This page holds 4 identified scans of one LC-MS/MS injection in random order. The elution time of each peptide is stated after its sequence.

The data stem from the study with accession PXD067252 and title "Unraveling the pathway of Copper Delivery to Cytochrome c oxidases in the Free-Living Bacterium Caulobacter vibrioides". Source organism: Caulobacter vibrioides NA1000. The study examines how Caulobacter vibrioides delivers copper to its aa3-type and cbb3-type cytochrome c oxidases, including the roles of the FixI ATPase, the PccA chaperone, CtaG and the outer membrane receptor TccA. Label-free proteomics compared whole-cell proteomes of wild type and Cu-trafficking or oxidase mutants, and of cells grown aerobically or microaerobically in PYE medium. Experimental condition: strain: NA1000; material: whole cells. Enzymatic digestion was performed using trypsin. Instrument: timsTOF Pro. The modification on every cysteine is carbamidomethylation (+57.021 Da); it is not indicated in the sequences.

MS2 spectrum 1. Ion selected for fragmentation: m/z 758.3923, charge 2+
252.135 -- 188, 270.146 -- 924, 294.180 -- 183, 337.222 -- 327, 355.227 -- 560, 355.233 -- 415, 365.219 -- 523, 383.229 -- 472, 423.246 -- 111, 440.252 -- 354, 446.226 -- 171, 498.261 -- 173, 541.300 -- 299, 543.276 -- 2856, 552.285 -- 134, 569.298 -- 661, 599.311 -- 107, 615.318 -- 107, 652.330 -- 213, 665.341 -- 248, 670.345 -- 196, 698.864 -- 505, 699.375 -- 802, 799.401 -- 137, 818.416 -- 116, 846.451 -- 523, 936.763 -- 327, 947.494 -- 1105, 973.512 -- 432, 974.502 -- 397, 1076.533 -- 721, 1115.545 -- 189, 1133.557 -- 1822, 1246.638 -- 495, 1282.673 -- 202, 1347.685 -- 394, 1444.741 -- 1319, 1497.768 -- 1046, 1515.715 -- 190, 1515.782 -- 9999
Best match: APTLGETFRPPTQT - very strong
Marked peaks:
mz,ion
252.14,b3-H2O
270.15,b3
355.23,a4
365.22,b4-H2O
383.23,b4
440.25,b5
446.23,y4
541.30,a6
543.28,y5
569.30,b6
615.32,y11-NH3(2+)
652.33,b7-H2O
665.34,y12-H2O(2+)
670.35,b7
698.86,b13(2+)
699.38,y6
799.40,b8-H2O
846.45,y7
947.49,y8
973.51,b9
1076.53,y9
1115.55,y10-H2O
1133.56,y10
1246.64,y11
1347.69,y12
1444.74,y13
1515.78,precursor
Recorded at 33.9 min

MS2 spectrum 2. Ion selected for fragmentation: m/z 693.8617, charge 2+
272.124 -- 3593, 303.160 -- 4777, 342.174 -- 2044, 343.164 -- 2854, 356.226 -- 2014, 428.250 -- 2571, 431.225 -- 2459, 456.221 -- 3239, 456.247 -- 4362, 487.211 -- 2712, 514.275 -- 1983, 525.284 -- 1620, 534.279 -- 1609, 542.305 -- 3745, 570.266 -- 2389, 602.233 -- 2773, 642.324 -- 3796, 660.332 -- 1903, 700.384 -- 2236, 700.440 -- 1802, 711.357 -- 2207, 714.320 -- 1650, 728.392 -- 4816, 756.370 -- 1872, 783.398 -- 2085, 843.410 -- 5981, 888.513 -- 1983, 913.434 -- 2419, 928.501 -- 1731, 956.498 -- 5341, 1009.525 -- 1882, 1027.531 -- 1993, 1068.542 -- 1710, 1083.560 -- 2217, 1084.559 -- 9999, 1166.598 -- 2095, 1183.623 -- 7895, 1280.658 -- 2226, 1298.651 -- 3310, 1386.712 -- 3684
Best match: LKNWWDLAGVNA - very strong
Marked peaks:
mz,ion
342.17,y4-H2O
343.16,y4-NH3
356.23,b3
431.23,y5
487.21,internal-NWW
514.28,b8(2+)
525.28,b4-NH3
534.28,b9-NH3(2+)
542.31,b4
602.23,internal-NWWD
711.36,b5-NH3
728.39,b5
843.41,b6
928.50,a7
956.50,b7
1009.53,b8-H2O
1027.53,b8
1084.56,b9
1166.60,b10-NH3
1183.62,b10
1280.66,b11-NH3
1386.71,precursor
Recorded at 42.9 min

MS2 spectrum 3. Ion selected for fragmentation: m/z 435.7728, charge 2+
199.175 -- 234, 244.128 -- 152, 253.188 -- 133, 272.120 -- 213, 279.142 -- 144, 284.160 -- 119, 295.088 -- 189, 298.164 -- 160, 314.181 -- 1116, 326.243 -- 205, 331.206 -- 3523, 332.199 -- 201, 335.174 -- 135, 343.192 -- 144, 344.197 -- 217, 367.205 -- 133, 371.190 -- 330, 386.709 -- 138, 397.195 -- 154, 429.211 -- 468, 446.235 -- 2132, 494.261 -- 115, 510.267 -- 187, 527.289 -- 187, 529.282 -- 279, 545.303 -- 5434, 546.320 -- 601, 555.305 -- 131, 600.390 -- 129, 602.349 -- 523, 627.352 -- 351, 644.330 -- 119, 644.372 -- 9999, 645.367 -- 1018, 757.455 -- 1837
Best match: LIVVDGVR - very strong
Marked peaks:
mz,ion
314.18,y3-NH3
326.24,b3
331.21,y3
371.19,internal-VVDG
429.21,y4-NH3
446.24,y4
527.29,y5-H2O
545.30,y5
644.37,y6
757.46,y7
Recorded at 31.2 min

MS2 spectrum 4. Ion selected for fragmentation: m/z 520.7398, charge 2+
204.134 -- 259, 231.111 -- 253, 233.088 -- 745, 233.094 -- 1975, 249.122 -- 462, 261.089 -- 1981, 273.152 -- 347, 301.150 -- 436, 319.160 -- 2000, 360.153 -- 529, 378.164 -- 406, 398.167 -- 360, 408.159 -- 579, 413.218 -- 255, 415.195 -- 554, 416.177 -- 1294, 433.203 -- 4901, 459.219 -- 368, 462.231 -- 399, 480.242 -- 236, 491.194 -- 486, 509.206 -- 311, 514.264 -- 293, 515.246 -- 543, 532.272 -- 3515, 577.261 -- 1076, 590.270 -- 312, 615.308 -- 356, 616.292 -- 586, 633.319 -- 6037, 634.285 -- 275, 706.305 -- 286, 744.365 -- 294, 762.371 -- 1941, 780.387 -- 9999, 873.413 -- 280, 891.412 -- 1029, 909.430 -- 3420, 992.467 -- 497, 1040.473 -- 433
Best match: MEFTVNN[+0.9840]GK - very strong
Marked peaks:
mz,ion
204.13,y2
231.11,internal-FT-H2O
233.09,a2
249.12,internal-FT
261.09,b2
301.15,y3-H2O
319.16,y3
360.15,internal-EFT-H2O
378.16,internal-EFT
408.16,b3
415.20,y4-H2O
416.18,y4-NH3
433.20,y4
462.23,internal-FTVN
491.19,b4-H2O
509.21,b4
515.25,y5-NH3
532.27,y5
615.31,y6-H2O
616.29,y6-NH3
633.32,y6
762.37,y7-H2O
780.39,y7
891.41,y8-H2O
909.43,y8
1040.47,precursor
Recorded at 25.9 min